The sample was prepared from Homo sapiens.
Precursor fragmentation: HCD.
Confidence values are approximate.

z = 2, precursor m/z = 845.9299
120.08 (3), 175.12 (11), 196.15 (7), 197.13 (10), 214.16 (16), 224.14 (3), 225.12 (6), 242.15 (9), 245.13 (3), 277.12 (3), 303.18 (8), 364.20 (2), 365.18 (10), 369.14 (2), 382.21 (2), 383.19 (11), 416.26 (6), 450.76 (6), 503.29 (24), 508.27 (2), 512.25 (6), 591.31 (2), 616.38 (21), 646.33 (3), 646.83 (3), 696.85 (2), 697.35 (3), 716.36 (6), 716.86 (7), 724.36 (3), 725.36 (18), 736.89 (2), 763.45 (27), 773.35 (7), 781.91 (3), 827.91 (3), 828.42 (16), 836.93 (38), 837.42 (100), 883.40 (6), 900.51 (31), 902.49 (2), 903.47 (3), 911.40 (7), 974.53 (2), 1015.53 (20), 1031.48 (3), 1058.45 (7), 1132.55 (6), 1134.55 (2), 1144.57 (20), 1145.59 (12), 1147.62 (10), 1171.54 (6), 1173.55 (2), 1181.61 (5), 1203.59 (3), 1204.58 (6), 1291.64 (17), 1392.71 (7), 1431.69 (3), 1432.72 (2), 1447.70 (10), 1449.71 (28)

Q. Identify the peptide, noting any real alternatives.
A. QLGTFEDHFLSLQR [secure]

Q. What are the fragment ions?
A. 120.08 [imm(F)] | 175.12 [y1+] | 214.16 [a2+] | 224.14 [b2-H2O+] | 225.12 [b2-NH3+] | 242.15 [b2+] | 277.12 [internal FE] | 303.18 [y2+] | 382.21 [b4-H2O+] | 383.19 [b4-NH3+] | 416.26 [y3+] | 450.76 [y7++] | 503.29 [y4+] | 508.27 [y8++] | 616.38 [y5+] | 646.33 [y10++] | 646.83 [y10++ 13C] | 696.85 [y11++] | 697.35 [y11++ 13C] | 716.36 [y12-H2O++] | 716.86 [y12-H2O++ 13C] | 725.36 [y12++] | 763.45 [y6+] | 773.35 [b7-H2O+] | 781.91 [y13++] | 836.93 [parent-H2O++] | 837.42 [parent-NH3++] | 900.51 [y7+] | 911.40 [b8-NH3+] | 1015.53 [y8+] | 1058.45 [b9-NH3+] | 1144.57 [y9+] | 1171.54 [b10-NH3+] | 1291.64 [y10+] | 1431.69 [y12-H2O+] | 1449.71 [y12+]

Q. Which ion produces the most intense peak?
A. m/z 837.42 is due to parent-NH3++, that is, the whole peptide after loss of ammonia.